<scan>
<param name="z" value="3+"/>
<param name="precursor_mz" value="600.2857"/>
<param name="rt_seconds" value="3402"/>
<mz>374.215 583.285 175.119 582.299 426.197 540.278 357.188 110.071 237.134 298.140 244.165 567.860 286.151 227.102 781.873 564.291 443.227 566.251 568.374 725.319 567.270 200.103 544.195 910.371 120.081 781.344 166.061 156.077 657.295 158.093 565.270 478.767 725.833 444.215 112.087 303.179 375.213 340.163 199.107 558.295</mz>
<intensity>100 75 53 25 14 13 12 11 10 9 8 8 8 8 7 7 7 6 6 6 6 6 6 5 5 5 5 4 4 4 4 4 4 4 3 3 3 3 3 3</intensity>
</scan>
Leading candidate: VHITLSTHEC[+45.9877]AGLSER
Chance of being right: 90%
Modified residues: methylthio (MMTS) blocking on C10 | Chemical formula: C74H123N23O25S2 | Monoisotopic mass: 1797.8502 Da | Precursor mass error: -8.3 ppm | Cleavages seen: 6 of 15 | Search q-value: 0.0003 | Source protein: Pterin-4-alpha-carbinolamine dehydratase (Pcbd1, P61459) | Organism: Rattus norvegicus | Observed mass: 1797.835 Da | Order not fixed by the main ion series: T4-H8, C10-E15
What each peak is: imm H (110.071) | imm R-NH3 (112.087) | y1-NH3 (158.093) | y1 (175.119) | b2 (237.134) | y2-H2O (286.151) | y15+++ (567.270) | y13++ (725.319) | y7 (781.344) | y14++ (781.873) | y8 (910.371)

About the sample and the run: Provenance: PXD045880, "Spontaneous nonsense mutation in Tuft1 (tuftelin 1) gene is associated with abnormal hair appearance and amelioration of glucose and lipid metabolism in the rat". The biological source of the sample is Rattus norvegicus. Sample details: strain: BXH6 recombinant inbred; material: liver; genotype: Tuft1 nonsense mutant. Digestion: trypsin. MS instrument: Orbitrap Exploris 480 | fragmentation: HCD.